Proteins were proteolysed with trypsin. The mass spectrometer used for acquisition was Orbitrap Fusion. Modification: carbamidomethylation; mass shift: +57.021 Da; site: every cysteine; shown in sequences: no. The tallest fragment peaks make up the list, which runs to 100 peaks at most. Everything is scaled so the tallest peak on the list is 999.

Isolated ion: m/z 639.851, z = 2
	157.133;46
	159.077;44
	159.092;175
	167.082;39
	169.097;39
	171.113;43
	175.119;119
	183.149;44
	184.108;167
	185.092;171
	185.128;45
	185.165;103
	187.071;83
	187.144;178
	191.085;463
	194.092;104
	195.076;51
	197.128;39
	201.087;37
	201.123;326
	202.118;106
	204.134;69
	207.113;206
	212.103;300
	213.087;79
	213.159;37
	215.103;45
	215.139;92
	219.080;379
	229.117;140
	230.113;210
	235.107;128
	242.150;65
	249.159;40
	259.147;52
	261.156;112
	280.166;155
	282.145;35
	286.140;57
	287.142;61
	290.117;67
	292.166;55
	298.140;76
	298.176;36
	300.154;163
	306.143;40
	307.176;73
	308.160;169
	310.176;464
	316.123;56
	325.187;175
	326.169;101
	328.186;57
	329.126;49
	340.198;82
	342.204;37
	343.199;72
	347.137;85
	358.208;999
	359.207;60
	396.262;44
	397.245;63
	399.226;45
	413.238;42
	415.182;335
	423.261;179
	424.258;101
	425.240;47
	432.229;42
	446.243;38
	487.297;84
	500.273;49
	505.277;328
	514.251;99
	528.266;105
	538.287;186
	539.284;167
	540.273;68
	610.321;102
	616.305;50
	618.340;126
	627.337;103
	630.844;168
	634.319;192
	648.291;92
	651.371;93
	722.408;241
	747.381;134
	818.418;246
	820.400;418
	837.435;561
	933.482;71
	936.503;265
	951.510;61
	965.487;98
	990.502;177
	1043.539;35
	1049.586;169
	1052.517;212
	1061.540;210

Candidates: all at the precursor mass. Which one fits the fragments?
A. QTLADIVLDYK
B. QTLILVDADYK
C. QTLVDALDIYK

Candidate C. Tally of matched b and y ions: 6 for A, 6 for B and 10 for C.

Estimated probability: 0.99
Matched peaks: {"y7": 837.435, "y2": 310.176, "DALD internal": 415.182, "b2-H2O": 212.103, "y8": 936.503, "y6": 722.408, "b2": 230.113, "y4": 538.287, "y3": 423.261, "b3-H2O": 325.187, "y9": 1049.586, "prec-H2O++": 630.844, "b5-H2O": 539.284, "DAL internal": 300.154, "a2": 202.118, "b6-H2O": 610.321, "b3-NH3": 326.169, "b4-H2O": 424.258, "y5": 651.371, "b2-NH3": 213.087, "b3": 343.199, "b9-H2O": 951.510, "LVD internal": 328.186, "VDA internal": 286.140, "y2-H2O": 292.166, "b4-NH3": 425.240, "LVDA internal": 399.226, "ALDI internal": 413.238, "LDI internal": 342.204}
Likely co-fragmented peptide: SMAGLWEFPGGK, 2+, precursor 640.31. Ions: y2 204.134, b2 219.080, y3 261.156, b3 290.117, b4 347.137, y4 358.208, y5 505.277, y6 634.319, y7 820.400, y8 933.482, y9 990.502, y10 1061.540